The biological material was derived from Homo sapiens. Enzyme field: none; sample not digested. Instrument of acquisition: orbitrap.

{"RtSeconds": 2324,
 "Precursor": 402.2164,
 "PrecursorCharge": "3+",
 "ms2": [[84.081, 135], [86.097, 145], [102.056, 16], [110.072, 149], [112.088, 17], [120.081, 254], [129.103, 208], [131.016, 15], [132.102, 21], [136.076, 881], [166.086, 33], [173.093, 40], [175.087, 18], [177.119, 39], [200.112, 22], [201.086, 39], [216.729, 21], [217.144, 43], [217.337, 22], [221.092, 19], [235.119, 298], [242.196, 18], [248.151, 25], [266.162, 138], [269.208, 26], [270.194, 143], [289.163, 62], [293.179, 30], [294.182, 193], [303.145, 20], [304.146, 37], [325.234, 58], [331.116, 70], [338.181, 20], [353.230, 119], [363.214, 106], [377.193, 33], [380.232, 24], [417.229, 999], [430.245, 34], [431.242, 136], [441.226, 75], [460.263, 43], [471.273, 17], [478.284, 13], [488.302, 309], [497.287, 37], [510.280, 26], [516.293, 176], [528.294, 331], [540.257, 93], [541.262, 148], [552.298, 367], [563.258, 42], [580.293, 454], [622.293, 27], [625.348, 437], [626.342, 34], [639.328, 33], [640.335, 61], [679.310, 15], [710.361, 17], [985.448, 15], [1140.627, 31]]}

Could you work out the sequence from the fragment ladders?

The precursor at m/z 402.2164 with charge 3+ has a neutral mass of 1203.627 Da.

y ladder as read from the C-terminus, with water plus a proton (19.018) as the base:
y1 166.086: +147.068 = F
y2 294.182: +128.096 = K
y3 431.242: +137.060 = H
y4 528.294: +97.052 = P
y5 625.348: +97.054 = P
Remainder from the last y ion to MH+: 579.29 = a gap (residues unknown)

b-ion series, N-terminus onward, starting at 1.007 (a proton):
b2 270.194: +269.187 = tentatively L/I + R, order unknown
b3 417.229: +147.035 = M(+15.99)
b4 580.293: +163.064 = Y

That gives <gap 269.187>M[Oxidation]YPPHKF; these steps do not settle the rest.

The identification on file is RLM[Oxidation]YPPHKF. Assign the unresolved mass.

- RL: calculated 269.185, observed 269.187
Peptide mass: 1203.622 Da (calculated).

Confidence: very strong
Explained peaks: 84.081 (imm(K-NH3)) | 86.097 (imm(L/I)) | 110.072 (imm(H)) | 112.088 (imm(R-NH3)) | 120.081 (imm(F)) | 136.076 (imm(Y)) | 166.086 (y1) | 200.112 (b3-H2O 2+) | 235.119 (int PH) | 242.196 (a2) | 266.162 (int HK) | 270.194 (b2) | 294.182 (y2) | 353.230 (b3-CH4SO) | 363.214 (int PHK) | 417.229 (b3) | 431.242 (y3) | 516.293 (b4-CH4SO) | 528.294 (y4) | 552.298 (a4) | 580.293 (b4) | 625.348 (y5)